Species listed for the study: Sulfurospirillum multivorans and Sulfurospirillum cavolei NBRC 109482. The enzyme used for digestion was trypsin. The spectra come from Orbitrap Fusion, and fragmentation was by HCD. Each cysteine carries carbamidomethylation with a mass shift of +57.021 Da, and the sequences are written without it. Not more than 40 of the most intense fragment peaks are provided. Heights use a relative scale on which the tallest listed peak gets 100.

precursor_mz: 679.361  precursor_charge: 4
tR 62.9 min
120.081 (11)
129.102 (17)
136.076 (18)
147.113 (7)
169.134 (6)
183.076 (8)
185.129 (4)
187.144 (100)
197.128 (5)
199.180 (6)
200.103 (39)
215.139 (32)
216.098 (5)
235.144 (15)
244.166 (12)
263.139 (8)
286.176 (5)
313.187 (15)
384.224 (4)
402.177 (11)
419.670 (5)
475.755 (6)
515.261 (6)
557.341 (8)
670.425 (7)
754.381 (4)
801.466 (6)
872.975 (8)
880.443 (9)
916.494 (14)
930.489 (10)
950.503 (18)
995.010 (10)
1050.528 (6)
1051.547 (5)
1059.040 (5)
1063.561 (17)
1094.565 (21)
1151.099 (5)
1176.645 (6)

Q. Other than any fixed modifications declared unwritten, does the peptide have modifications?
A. Yes, it has deamidation on N9.

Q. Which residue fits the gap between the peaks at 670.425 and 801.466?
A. Between the peaks lies a gap of 131.041, matching methionine (M), for which the residue mass is 131.040.

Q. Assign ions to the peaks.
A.
147.113,y(1)
244.166,y(2)
557.341,y(5)
670.425,y(6)
801.466,y(7)
916.494,y(8)
1063.561,y(9)
1176.645,y(10)
872.975,y(16)(2+)
930.489,y(17)(2+)
995.010,y(18)(2+)
1059.040,y(19)(2+)
1094.565,y(20)(2+)
1151.099,y(21)(2+)
215.139,b(2)
286.176,b(3)
129.102,y(1)-18
1050.528,y(19)-17(2+)
197.128,b(2)-18
187.144,a(2)
185.129,int(IA)
200.103,int(AQ)
313.187,int(IAQ)
384.224,int(AQIA)
120.081,Imm-F

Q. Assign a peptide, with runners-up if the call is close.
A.
1) TIAQIAQEN[+0.9840]GKSPAQIFDMINAKPK (high)

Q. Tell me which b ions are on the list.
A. b2 and b3.

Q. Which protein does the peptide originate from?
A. Flavinylation-associated cytochrome domain-containing protein (SMUL_0391, A0AA86DX70, Sulfurospirillum multivorans), residues 177 to 201.

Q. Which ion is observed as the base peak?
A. m/z 187.144 is identified as a(2), representing the first 2 residues (TI), charge 1+, minus CO.

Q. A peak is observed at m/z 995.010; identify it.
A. m/z 995.010 is y(18)(2+): the last 18 residues (ENGKSPAQIFDMINAKPK), charge 2+.